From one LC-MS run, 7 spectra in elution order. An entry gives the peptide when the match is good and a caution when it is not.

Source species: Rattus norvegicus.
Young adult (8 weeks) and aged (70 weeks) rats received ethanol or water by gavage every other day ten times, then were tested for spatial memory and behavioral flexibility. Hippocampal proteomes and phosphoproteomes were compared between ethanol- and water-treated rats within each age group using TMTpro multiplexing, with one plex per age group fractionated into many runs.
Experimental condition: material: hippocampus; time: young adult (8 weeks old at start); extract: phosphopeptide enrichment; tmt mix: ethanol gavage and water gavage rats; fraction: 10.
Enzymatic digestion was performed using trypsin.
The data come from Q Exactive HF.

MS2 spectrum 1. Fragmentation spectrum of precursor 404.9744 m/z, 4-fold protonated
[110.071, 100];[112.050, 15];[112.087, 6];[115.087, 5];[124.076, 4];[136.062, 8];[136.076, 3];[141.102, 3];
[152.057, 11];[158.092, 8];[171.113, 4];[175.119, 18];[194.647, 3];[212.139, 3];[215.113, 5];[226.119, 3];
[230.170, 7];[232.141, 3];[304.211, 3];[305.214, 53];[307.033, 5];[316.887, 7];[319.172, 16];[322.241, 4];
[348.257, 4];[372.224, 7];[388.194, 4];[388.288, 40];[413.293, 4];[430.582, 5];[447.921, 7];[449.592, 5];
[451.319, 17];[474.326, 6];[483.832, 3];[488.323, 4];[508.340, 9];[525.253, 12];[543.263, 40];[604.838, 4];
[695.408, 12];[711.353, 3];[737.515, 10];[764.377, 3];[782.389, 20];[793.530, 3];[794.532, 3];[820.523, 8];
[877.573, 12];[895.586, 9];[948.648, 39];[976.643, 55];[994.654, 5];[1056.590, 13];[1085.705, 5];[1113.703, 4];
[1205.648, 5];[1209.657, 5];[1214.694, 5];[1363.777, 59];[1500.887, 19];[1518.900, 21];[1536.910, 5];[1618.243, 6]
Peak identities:
175.119,y1 +R
232.141,y2 +G
319.172,y3 +S
543.263,y5 +HS
737.515,b1 +(+304.21)-K(+304.21)
158.092,y1-17
215.113,y2-17
388.194,y4-18
525.253,y5-18
711.353,y7-98
782.389,y8-98
877.573,b3-98
976.643,b4-98
1113.703,b5-98
110.071,imm(H)
112.087,imm(R-17)
305.214,whole tag
Match: (+304.21)-K(+304.21)AS(+79.97)VHSSGR (prob. 70%); else (+304.21)-K(+304.21)ASVHS(+79.97)SGR (prob. 30%)
The site of the modification is ambiguous.

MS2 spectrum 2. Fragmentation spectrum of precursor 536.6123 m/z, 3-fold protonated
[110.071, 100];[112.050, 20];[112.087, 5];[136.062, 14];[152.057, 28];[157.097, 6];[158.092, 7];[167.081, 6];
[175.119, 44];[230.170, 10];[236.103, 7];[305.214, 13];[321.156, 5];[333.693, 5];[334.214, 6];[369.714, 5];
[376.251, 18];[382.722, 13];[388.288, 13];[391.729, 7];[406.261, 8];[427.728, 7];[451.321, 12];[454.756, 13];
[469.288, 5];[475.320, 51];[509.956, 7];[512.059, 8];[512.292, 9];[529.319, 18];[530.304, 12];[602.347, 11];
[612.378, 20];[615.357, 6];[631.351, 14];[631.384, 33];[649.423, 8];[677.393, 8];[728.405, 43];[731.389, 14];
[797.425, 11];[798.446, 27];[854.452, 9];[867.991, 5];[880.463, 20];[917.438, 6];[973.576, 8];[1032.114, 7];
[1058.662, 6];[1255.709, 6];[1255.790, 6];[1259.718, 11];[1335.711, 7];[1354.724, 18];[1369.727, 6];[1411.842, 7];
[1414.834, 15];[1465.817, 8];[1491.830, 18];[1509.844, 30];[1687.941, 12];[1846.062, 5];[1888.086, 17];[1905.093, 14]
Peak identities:
175.119,y1 +R
530.304,y6
631.351,y7 +T
728.405,y8 +P
376.251,b1 +(+304.21)-A
475.320,b2 +V
612.378,b3 +H
158.092,y1-17
797.425,y9-98
391.729,b5-98(2+)
110.071,imm(H)
112.087,imm(R-17)
305.214,whole tag
Match: (+304.21)-AVHTS(+79.97)PTGGLGAR (prob. 95%)
Mods: a TMTpro tag on the N-terminus and phosphorylation on S5
Bonds covered: 7 of 12

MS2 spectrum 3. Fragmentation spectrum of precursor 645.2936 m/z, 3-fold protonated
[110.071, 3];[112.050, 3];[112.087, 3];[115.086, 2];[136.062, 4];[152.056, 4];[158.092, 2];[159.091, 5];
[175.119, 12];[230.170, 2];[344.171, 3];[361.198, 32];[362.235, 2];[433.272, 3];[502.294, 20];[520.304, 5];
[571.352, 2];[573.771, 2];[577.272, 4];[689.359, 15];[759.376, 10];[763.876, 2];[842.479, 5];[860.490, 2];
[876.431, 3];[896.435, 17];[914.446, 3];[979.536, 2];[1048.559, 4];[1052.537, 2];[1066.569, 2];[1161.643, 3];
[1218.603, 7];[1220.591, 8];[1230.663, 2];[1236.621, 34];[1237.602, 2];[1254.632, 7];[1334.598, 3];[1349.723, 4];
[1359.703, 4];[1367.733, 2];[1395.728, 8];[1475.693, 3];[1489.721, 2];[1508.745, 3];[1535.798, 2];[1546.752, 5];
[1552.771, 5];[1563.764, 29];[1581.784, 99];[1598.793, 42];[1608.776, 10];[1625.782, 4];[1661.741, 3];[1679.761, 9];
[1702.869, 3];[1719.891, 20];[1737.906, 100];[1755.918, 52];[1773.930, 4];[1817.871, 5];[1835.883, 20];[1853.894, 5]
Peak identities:
175.119,y1 +R
361.198,y2 +W
577.272,y4 +SE
1334.598,y10
362.235,b1 +(+304.21)-G
433.272,b2 +A
158.092,y1-17
344.171,y2-17
759.376,y6-98
896.435,y7-98
1052.537,y8-98
1236.621,y10-98
502.294,b3-98
842.479,b6-98
979.536,b7-98
573.771,b8-98(2+)
1475.693,b11-98
110.071,imm(H)
112.087,imm(R-17)
159.091,imm(W)
Match: (+304.21)-GAS(+79.97)PSRHS(+79.97)ISEWR (prob. 95%)
Mods: a TMTpro tag on the N-terminus, phosphorylation on S3 and phosphorylation on S8
Bonds covered: 6 of 12

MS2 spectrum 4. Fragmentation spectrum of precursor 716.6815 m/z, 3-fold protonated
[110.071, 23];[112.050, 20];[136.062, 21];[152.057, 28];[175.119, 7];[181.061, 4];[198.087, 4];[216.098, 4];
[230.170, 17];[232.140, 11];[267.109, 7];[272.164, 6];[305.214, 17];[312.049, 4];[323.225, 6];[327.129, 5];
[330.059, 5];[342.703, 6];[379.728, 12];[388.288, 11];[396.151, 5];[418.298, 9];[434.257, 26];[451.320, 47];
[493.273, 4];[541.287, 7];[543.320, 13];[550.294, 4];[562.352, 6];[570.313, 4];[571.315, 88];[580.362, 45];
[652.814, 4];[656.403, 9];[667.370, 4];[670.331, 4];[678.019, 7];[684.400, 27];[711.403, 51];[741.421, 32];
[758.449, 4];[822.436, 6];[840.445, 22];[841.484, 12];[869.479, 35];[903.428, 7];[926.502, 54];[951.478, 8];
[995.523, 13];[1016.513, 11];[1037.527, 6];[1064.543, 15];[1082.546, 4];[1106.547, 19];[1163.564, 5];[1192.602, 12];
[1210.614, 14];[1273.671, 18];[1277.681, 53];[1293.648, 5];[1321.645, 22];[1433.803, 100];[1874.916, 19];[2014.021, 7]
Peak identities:
451.320,y1 +K(+304.21)
580.362,y2 +E
711.403,y3 +M
840.445,y4 +E
434.257,b1 +(+304.21)-E
571.315,b2 +H
684.400,b3 +L
342.703,b3(2+)
741.421,b4 +G
869.479,b5 +Q
926.502,b6 +G
562.352,y2-18
822.436,y4-18
951.478,y5-17
1037.527,y6-98
995.523,b7-18
1082.546,b8-98
1210.614,b9-98
670.331,b10-98(2+)
543.320,a2
656.403,a3
841.484,a5
110.071,imm(H)
305.214,whole tag
Match: (+304.21)-EHLGQGSS(+79.97)QEMEK(+304.21) (prob. 70%); else (+304.21)-EHLGQGS(+79.97)SQEMEK(+304.21) (prob. 25%)
The site of the modification is ambiguous.

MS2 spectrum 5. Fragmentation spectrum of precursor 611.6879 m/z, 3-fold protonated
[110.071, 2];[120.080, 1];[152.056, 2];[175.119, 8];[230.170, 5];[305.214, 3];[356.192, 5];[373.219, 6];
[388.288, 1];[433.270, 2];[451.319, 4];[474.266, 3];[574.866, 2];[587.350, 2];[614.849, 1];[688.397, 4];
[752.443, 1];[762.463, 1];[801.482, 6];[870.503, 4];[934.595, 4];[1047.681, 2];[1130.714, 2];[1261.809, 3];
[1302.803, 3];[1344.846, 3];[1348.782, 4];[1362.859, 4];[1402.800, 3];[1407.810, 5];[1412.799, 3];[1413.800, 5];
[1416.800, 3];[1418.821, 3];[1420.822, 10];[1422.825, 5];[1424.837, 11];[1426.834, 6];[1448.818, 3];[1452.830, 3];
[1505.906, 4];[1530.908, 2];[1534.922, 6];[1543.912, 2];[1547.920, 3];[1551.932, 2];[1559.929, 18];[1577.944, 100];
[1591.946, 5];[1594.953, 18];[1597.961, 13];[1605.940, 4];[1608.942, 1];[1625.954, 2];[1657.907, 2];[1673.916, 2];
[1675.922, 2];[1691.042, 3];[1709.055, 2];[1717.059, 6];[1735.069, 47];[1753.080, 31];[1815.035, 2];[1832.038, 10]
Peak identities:
175.119,y1 +R
373.219,y3 +PT
474.266,y4 +T
587.350,y5 +L
688.397,y6 +T
801.482,y7 +L
433.270,b1 +(+304.21)-Q
356.192,y3-17
870.503,y8-98
1302.803,y9-98
934.595,b3-98
1047.681,b4-98
574.866,b5-98(2+)
614.849,b5-18(2+)
1261.809,b6-98
1362.859,b7-98
305.214,whole tag
Match: (+304.21)-QK(+304.21)S(+79.97)LTLTPTR (prob. 90%)
Mods: a TMTpro tag on the N-terminus, a TMTpro tag on K2 and phosphorylation on S3
Bonds covered: 7 of 9
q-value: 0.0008

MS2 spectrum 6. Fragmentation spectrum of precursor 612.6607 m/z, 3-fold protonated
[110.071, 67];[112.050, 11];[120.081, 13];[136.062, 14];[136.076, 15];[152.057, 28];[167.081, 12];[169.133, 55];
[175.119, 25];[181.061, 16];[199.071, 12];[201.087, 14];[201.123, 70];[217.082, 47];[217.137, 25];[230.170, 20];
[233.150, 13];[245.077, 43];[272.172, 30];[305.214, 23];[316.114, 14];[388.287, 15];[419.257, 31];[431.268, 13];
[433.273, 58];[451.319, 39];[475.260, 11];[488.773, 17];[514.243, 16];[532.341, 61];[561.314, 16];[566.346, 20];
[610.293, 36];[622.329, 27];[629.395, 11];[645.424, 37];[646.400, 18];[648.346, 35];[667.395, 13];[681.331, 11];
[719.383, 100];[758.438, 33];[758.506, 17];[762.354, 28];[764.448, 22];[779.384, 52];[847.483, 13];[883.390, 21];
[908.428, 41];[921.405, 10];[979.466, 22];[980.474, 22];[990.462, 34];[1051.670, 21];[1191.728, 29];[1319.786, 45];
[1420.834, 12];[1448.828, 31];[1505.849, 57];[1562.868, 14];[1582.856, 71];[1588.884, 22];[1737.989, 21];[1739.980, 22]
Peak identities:
233.150,y2 +TI
419.257,b1 +(+304.21)-N
532.341,b2 +L
645.424,b3 +L
758.506,b4 +L
1051.670,b6 +HR
1191.728,b8-98
1319.786,b9-98
1448.828,b10-98
1505.849,b11-98
110.071,imm(H)
305.214,whole tag
Match: (+304.21)-NLLLHRAS(+79.97)QEGTI (prob. 95%)
Mods: a TMTpro tag on the N-terminus and phosphorylation on S8
Bonds covered: 6 of 12

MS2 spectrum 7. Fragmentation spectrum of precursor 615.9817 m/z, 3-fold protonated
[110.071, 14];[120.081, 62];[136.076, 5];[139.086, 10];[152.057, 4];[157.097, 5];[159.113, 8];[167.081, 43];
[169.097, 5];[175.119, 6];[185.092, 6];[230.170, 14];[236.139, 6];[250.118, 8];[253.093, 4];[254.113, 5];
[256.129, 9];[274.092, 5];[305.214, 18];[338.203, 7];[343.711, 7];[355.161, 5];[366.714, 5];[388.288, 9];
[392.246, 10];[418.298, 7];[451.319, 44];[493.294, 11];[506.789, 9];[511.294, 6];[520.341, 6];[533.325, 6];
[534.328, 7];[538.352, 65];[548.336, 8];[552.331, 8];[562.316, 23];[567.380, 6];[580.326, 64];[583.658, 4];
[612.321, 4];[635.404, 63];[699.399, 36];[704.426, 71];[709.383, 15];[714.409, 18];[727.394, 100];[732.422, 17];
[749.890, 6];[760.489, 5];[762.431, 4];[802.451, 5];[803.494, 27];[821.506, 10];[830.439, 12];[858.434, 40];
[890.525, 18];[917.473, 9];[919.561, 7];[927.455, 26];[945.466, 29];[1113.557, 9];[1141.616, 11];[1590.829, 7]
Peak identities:
451.319,y1 +K(+304.21)
538.352,y2 +S
635.404,y3 +P
392.246,b1 +(+304.21)-S
493.294,b2 +T
580.326,b3 +S
727.394,b4 +F
858.434,b5 +M
945.466,b6 +S
520.341,y2-18
704.426,y4-98
803.494,y5-98
890.525,y6-98
562.316,b3-18
709.383,b4-18
927.455,b6-18
1113.557,b8-98
552.331,a3
699.399,a4
830.439,a5
917.473,a6
157.097,internal PS-28
167.081,internal PS-18
185.092,internal PS
120.081,imm(F)
305.214,whole tag
Match: (+304.21)-STSFMSVS(+79.97)PSK(+304.21) (prob. 99%)
Mods: a TMTpro tag on the N-terminus, phosphorylation on S8 and a TMTpro tag on K11
Bonds covered: 9 of 10
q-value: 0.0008